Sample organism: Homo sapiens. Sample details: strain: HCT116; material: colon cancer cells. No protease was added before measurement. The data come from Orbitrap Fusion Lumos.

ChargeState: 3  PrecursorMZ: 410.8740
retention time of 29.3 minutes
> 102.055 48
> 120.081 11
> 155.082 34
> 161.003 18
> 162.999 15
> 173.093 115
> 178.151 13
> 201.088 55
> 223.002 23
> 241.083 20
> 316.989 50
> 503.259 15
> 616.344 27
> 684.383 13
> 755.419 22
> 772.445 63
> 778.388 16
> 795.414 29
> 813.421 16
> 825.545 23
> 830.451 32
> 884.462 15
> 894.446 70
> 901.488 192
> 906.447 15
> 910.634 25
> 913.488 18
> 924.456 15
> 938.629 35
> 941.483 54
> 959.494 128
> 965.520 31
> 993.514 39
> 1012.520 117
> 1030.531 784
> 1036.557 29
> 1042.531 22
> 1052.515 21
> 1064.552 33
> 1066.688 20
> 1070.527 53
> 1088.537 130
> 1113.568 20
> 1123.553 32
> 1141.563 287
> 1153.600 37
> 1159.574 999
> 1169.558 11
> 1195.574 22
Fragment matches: 503.26: y4; 616.34: y5; 772.45: y6; 901.49: y7; 1030.53: y8; 1159.57: y9; 201.09: b2; 884.46: b7; 1012.52: b8; 1141.56: b9; 755.42: y6-NH3; 1123.55: b9-H2O; 173.09: a2; 1113.57: a9; 102.06: imm E
Candidate: AEEERLRQEA (secure)
Modified residues: none | Elemental formula: C49H83N17O20 | Monoisotopic mass: 1229.6000 Da | Precursor error: +0.1 ppm | Intensity explained: 71% | Protein: Eukaryotic translation initiation factor 3 subunit A (EIF3A, Q14152) | Protein positions: 607-616 | Species: Homo sapiens | Neutral mass: 1229.600 Da